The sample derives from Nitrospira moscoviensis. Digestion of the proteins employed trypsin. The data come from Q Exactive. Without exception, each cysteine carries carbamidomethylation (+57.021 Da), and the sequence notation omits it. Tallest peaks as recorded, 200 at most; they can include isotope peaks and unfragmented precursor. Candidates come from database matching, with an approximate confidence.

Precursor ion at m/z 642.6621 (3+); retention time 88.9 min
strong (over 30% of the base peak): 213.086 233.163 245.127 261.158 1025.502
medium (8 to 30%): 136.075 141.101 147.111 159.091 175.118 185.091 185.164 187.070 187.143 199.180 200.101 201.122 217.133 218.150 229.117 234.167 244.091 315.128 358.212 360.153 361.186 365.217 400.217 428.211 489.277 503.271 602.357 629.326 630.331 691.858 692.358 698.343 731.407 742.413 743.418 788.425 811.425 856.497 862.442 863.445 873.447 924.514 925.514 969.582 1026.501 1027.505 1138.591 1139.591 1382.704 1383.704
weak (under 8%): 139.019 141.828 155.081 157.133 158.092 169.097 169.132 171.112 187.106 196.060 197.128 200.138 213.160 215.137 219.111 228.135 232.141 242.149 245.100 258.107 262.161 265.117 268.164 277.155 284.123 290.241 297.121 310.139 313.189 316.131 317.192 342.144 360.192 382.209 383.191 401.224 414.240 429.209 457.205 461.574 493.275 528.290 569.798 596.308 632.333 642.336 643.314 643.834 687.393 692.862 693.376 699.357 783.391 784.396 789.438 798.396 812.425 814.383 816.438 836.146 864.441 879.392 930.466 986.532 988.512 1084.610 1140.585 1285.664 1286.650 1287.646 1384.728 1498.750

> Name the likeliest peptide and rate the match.
FIAPDPFIYMEIKGER
Probability correct: 99%

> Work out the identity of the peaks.
136.075	immonium Y
158.092	y1-NH3
175.118	y1
233.163	a2
234.167	a2 isotope
261.158	b2
262.161	b2 isotope
284.123	internal-APD
310.139	internal-PDP
358.212	internal-PFI
360.153	internal-DPF
361.186	y3
457.205	internal-PDPF
489.277	y4
569.798	y9(2+)
602.357	y5
691.858	y11(2+)
692.358	y11(2+) isotope
692.862	y11(2+) 2nd isotope
731.407	y6
783.391	b13(2+)
862.442	y7
863.445	y7 isotope
864.441	y7 2nd isotope
1025.502	y8
1026.501	y8 isotope
1027.505	y8 2nd isotope
1138.591	y9
1139.591	y9 isotope
1140.585	y9 2nd isotope
1285.664	y10
1382.704	y11
1383.704	y11 isotope

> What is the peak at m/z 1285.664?
mz=1285.664; ion=y10; description=the last 10 residues (FIYMEIKGER), charge 1+